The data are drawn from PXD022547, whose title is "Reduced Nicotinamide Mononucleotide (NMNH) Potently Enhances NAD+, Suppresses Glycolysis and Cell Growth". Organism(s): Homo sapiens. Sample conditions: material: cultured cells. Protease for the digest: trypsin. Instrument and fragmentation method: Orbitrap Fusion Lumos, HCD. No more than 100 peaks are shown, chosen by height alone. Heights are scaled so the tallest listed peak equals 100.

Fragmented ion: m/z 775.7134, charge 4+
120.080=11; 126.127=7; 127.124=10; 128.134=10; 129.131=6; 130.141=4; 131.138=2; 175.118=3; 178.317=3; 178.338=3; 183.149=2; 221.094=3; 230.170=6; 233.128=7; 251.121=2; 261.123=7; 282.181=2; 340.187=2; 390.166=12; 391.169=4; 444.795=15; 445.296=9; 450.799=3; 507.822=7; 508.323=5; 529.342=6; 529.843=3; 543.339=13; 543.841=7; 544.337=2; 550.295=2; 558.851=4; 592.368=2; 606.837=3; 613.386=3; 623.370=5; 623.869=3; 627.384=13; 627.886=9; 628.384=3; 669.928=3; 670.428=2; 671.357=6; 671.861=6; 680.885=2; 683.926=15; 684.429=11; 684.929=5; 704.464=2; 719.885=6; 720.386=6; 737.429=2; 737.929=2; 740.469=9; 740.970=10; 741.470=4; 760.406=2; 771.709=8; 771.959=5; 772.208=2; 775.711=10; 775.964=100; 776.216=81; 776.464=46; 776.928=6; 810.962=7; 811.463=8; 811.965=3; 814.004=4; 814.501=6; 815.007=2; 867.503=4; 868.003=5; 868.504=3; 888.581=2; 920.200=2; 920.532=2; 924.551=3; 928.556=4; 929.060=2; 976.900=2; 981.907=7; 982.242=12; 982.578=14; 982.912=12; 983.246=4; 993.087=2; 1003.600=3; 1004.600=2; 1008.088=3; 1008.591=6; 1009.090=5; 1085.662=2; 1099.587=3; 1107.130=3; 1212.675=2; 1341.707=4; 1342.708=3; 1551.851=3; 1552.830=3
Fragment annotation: 175.118 -> y1 | 704.464 -> y4 | 888.581 -> y6 | 444.795 -> y6++ | 1003.600 -> y7 | 558.851 -> y8++ | 623.370 -> y9++ | 680.885 -> y10++ | 737.429 -> y11++ | 810.962 -> y12++ | 867.503 -> y13++ | 1008.088 -> y16++ | 450.799 -> b4++ | 507.822 -> b5++ | 1085.662 -> b6 | 543.339 -> b6++ | 627.384 -> b8++ | 683.926 -> b9++ | 740.469 -> b10++ | 814.004 -> b11++ | 775.711 -> p++++ | 282.181 -> int. PAI | 120.080 -> immonium F | 230.170 -> whole tag | 126.127 -> reporter ion | 127.124 -> reporter ion | 128.134 -> reporter ion | 129.131 -> reporter ion | 130.141 -> reporter ion | 131.138 -> reporter ion | 445.296 -> y6++ iso1 | 508.323 -> b5++ iso1 | 543.841 -> b6++ iso1 | 623.869 -> y9++ iso1 | 627.886 -> b8++ iso1 | 628.384 -> b8++ iso2 | 684.429 -> b9++ iso1 | 684.929 -> b9++ iso2 | 737.929 -> y11++ iso1 | 740.970 -> b10++ iso1 | 741.470 -> b10++ iso2 | 811.463 -> y12++ iso1 | 811.965 -> y12++ iso2 | 814.501 -> b11++ iso1 | 815.007 -> b11++ iso2 | 868.003 -> y13++ iso1 | 868.504 -> y13++ iso2 | 1004.600 -> y7 iso1 | 1008.591 -> y16++ iso1 | 1009.090 -> y16++ iso2
ID: [TMT6plex]-LAK[TMT6plex]ENAPAIIFIDEIDAIATK[TMT6plex]R
Confidence: very high, 99%
Competing matches: none
Molecular formula: C133[13C]12H242N31[15N]3O39
Explained intensity: 41%
Bond coverage: 14 of 21
Source protein: 26S proteasome regulatory subunit 6B (PSMC4, P43686)
Protein positions: 253-274
Taxon: Homo sapiens
Precursor neutral mass: 3098.824 Da